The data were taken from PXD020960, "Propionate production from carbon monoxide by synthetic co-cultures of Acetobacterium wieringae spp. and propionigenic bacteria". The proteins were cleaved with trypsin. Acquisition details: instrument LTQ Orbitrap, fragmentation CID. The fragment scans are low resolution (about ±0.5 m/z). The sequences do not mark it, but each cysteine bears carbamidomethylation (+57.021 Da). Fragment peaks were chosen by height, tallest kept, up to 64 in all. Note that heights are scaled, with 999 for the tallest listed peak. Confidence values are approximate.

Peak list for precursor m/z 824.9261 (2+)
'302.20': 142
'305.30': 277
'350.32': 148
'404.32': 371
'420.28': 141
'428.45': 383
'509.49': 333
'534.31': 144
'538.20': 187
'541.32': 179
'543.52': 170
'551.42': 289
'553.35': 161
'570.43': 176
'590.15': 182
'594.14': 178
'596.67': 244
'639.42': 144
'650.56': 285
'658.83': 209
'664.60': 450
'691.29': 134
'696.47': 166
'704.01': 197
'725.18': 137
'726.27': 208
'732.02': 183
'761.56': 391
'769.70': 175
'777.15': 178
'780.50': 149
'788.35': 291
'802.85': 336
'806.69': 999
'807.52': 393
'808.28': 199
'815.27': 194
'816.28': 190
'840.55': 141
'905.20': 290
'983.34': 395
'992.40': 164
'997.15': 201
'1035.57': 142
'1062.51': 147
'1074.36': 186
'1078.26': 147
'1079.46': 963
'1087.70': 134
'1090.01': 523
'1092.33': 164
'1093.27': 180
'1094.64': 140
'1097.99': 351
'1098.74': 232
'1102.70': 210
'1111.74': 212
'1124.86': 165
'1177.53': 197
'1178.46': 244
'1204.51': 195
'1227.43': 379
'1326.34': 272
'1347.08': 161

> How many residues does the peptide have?
The peptide is 15 residues long.

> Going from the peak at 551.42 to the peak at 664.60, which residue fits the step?
Here the gap is 113.18, a match for leucine or isoleucine (L/I) with its residue mass of 113.08.

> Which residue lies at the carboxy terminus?
That is lysine (K).

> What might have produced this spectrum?
ELAENGEEILFVGTK - 99%

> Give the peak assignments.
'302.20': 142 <unknown>
'305.30': 277 <y3>
'350.32': 148 <unknown>
'404.32': 371 <y4>
'420.28': 141 <unknown>
'428.45': 383 <unknown>
'509.49': 333 <y9-H2O 2+>
'534.31': 144 <unknown>
'538.20': 187 <unknown>
'541.32': 179 <unknown>
'543.52': 170 <unknown>
'551.42': 289 <y5>
'553.35': 161 <unknown>
'570.43': 176 <unknown>
'590.15': 182 <unknown>
'594.14': 178 <unknown>
'596.67': 244 <unknown>
'639.42': 144 <unknown>
'650.56': 285 <unknown>
'658.83': 209 <unknown>
'664.60': 450 <y6>
'691.29': 134 <unknown>
'696.47': 166 <unknown>
'704.01': 197 <y13 2+>
'725.18': 137 <unknown>
'726.27': 208 <unknown>
'732.02': 183 <unknown>
'761.56': 391 <unknown>
'769.70': 175 <unknown>
'777.15': 178 <unknown>
'780.50': 149 <unknown>
'788.35': 291 <unknown>
'802.85': 336 <unknown>
'806.69': 999 <unknown>
'807.52': 393 <unknown>
'808.28': 199 <unknown>
'815.27': 194 <unknown>
'816.28': 190 <unknown>
'840.55': 141 <unknown>
'905.20': 290 <unknown>
'983.34': 395 <unknown>
'992.40': 164 <unknown>
'997.15': 201 <unknown>
'1035.57': 142 <y9>
'1062.51': 147 <unknown>
'1074.36': 186 <unknown>
'1078.26': 147 <unknown>
'1079.46': 963 <unknown>
'1087.70': 134 <unknown>
'1090.01': 523 <unknown>
'1092.33': 164 <unknown>
'1093.27': 180 <unknown>
'1094.64': 140 <unknown>
'1097.99': 351 <unknown>
'1098.74': 232 <b10>
'1102.70': 210 <unknown>
'1111.74': 212 <unknown>
'1124.86': 165 <unknown>
'1177.53': 197 <unknown>
'1178.46': 244 <unknown>
'1204.51': 195 <unknown>
'1227.43': 379 <unknown>
'1326.34': 272 <unknown>
'1347.08': 161 <unknown>

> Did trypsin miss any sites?
No site was missed.

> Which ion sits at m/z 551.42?
m/z 551.42 is labelled y5, which refers to the last 5 residues (FVGTK), charge 1+.

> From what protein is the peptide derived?
Small ribosomal subunit protein uS2 (rpsB, A0A1F2PE05, Acetobacterium wieringae), residues 59 to 73.